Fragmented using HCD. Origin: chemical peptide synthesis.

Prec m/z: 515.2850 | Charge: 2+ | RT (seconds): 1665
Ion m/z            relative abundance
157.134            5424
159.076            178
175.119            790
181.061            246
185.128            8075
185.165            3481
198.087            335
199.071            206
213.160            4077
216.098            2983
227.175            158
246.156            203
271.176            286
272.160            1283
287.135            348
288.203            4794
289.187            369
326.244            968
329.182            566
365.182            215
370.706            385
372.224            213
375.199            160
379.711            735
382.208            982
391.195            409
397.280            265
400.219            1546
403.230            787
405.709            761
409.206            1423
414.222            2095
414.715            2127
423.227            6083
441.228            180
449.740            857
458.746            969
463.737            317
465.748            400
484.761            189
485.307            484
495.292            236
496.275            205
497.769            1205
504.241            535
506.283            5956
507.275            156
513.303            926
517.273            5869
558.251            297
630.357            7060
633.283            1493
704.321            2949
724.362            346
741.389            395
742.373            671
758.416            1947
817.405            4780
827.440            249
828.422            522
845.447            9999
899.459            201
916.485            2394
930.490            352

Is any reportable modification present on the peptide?
The answer is no.

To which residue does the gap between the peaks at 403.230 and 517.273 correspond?
The gap comes to 114.043. The residue that fits is asparagine (N), residue mass 114.043.

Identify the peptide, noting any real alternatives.
LASQINDLR - fairly confident

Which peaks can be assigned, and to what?
157.13 [a2] | 159.08 [internal-AS] | 175.12 [y1] | 185.13 [b2] | 198.09 [internal-SQ-H2O] | 216.10 [internal-SQ] | 271.18 [y2-NH3] | 272.16 [b3] | 287.14 [internal-ASQ] | 288.20 [y2] | 329.18 [internal-SQI] | 370.71 [y6-H2O²⁺] | 372.22 [a4] | 379.71 [y6²⁺] | 382.21 [b4-H2O] | 400.22 [b4] | 403.23 [y3] | 414.22 [y7-H2O²⁺] | 414.72 [y7-NH3²⁺] | 423.23 [y7²⁺] | 449.74 [y8-H2O²⁺] | 458.75 [y8²⁺] | 485.31 [a5] | 495.29 [b5-H2O] | 496.28 [b5-NH3] | 506.28 [p-H2O²⁺] | 513.30 [b5] | 517.27 [y4] | 630.36 [y5] | 724.36 [b7-H2O] | 741.39 [y6-NH3] | 742.37 [b7] | 758.42 [y6] | 827.44 [y7-H2O] | 828.42 [y7-NH3] | 845.45 [y7] | 899.46 [y8-NH3] | 916.49 [y8]